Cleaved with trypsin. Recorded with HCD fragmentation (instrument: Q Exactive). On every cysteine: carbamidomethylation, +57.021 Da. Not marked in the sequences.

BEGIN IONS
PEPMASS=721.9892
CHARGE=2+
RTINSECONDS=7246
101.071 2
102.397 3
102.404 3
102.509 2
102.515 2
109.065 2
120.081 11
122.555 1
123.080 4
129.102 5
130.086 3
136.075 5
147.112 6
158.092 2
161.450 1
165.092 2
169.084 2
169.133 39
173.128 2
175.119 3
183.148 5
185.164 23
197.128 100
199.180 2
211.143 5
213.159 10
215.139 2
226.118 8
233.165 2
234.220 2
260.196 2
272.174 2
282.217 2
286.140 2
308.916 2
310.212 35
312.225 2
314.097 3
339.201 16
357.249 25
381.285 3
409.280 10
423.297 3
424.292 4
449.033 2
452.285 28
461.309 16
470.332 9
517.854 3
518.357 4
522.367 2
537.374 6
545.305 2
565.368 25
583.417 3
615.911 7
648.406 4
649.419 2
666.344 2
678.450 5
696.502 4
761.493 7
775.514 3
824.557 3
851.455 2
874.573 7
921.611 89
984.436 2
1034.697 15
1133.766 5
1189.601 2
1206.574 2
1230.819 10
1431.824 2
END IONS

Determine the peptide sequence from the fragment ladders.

Precursor record: m/z 721.9892 | charge 2+ | neutral mass 1441.964 Da.

y series (read from the C-terminus; start 19.018, water plus a proton):
y1 147.112: +128.094 = K
y2 260.196: +113.084 = L/I
y3 357.249: +97.053 = P
y4 470.332: +113.083 = L/I
y5 583.417: +113.085 = L/I
y6 696.502: +113.085 = L/I
y7 824.557: +128.055 = Q
y8 921.611: +97.054 = P
y9 1034.697: +113.086 = L/I
y10 1133.766: +99.069 = V
y11 1230.819: +97.053 = P
What is left from the last y ion to MH+: 212.15 = a gap that may be L/I + V (this step gives no order)

Here is the b series, read from the N-terminus and starting from a proton (1.007):
b2 213.159: +212.152 = a gap that may be L/I + V (this step gives no order)
b3 310.212: +97.053 = P
b4 409.280: +99.068 = V
b5 522.367: +113.087 = L/I

From these steps alone: {212.152}PVLPQLLLPLK. L = Leu or Ile.

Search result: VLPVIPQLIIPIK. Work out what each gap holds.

VL weighs 212.152, for the gap of 212.152.
Total: 1441.964 Da calculated, 1441.964 Da from the precursor.

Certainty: 0.99
Fragment assignments:
101.071 imm Q
129.102 y1-H2O
130.086 y1-NH3
147.112 y1
169.133 int PV-CO
183.148 int LP-CO
185.164 a2
197.128 int PV
211.143 int LP
213.159 b2
226.118 int PQ
260.196 y2
282.217 a3
310.212 b3
339.201 int IPQ
357.249 y3
381.285 a4
409.280 b4
423.297 int LPVI
452.285 int IPQL
461.309 y8++
470.332 y4
517.854 y9++
522.367 b5
565.368 int PQLII
583.417 y5
615.911 y11++
648.406 int PVIPQL
696.502 y6
824.557 y7
921.611 y8
1034.697 y9
1133.766 y10
1230.819 y11